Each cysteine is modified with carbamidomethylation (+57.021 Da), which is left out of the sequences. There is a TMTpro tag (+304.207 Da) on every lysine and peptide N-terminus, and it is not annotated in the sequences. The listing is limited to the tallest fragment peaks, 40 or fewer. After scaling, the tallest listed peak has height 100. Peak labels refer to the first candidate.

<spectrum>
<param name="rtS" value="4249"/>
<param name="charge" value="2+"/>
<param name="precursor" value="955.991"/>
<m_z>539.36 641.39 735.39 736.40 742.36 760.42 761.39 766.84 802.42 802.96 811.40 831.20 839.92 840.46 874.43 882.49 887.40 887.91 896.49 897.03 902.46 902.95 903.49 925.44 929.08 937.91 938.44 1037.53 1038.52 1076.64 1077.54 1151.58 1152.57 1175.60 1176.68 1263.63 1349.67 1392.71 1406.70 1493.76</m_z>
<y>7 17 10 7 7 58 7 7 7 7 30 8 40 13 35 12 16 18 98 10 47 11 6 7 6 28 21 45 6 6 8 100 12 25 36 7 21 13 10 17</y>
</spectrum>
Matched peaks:
874.43  y10
1392.71  y14
1349.67  b9
1406.70  b10
1493.76  b11
760.42  y9 or b4
1037.53  y11 or b6
1151.58  b7 or y12
Putative peptide: DVQLNYNPTGSGAGIT
Certainty: near certain, 99%
Competing matches: n/a
Modifications: only the fixed ones
Elemental formula: C76[13C]7H132N20[15N]2O29
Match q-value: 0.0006
Taxon: Streptomyces formicae
Precursor neutral mass: 1909.967 Da
Peptide ends: one end was not made by the enzyme
Order taken from the database: D1-V2, Q3-Y6, N7-T9, G12-T16

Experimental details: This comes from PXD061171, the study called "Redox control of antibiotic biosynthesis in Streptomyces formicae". Taxon: Streptomyces formicae. Recorded for this sample: material: whole-cell biomass; medium: SFM agar; time: 5 days growth. Proteolysis: trypsin. Recorded with CID fragmentation (instrument: Orbitrap Eclipse). Fragment m/z values are accurate only to about 0.5.